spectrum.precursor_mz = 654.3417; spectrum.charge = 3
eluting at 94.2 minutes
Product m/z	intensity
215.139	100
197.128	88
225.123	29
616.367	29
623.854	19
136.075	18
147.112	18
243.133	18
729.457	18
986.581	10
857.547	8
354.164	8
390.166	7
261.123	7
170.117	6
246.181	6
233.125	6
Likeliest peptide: EIELDDPYEKIGAELVK (firm)
Mods: none; Elemental formula: C88H141N19O31; Monoisotopic mass: 1960.0041 Da; Intensity explained: 75%; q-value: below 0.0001; Neutral mass: 1960.003 Da; Residues whose order the peaks leave open: E1-I2, E3-D6, P7-Y8, G12-L15
Peak assignments: a2 at 215.139; b2-H2O at 225.123; y6 at 616.367; y11++ at 623.854; Y immonium at 136.075; y1 at 147.112; b2 at 243.133; y7 at 729.457; y9 at 986.581; y8 at 857.547; b3-H2O at 354.164; int. PYE at 390.166; int. PY at 261.123; y2 at 246.181

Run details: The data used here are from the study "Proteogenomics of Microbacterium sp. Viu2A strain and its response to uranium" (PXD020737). Organism(s): Microbacterium sp. Conditions of this sample: strain: Viu2A. The sample was digested using trypsin. The peptides were measured on Q Exactive HF.